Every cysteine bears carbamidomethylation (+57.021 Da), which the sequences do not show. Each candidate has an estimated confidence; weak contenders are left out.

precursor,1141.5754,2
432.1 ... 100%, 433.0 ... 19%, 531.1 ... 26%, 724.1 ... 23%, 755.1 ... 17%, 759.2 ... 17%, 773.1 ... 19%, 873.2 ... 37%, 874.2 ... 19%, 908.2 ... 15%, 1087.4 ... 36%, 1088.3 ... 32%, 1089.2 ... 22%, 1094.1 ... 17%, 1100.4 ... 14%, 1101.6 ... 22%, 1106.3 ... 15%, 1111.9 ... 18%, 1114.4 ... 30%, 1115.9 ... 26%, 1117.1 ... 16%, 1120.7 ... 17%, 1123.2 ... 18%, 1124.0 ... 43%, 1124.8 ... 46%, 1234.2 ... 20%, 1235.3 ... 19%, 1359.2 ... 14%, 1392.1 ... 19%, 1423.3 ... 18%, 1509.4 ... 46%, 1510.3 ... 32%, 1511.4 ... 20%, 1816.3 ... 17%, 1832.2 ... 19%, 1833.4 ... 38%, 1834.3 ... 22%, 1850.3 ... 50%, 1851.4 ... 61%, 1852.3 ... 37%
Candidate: LDTESNISSTFTINDIVPSTK
Probability correct: 0.90
Modified residues: none
Explained intensity: 37%
Backbone bonds with an ion: 7 of 20
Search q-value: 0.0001
Neutral mass: 2281.136 Da
Assignments:
mz,ion
432.1,y4
1509.4,y14
873.2,y8
1087.4,y10
1510.3,y14 isotope
531.1,y5
1234.2,y11
874.2,y8 isotope
433.0,y4 isotope
773.1,b7
1235.3,y11 isotope
755.1,b7-H2O or y14++
759.2,y7

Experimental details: Cleavage enzyme: trypsin. Fragmentation: CID. The fragment scans are low resolution (about ±0.5 m/z).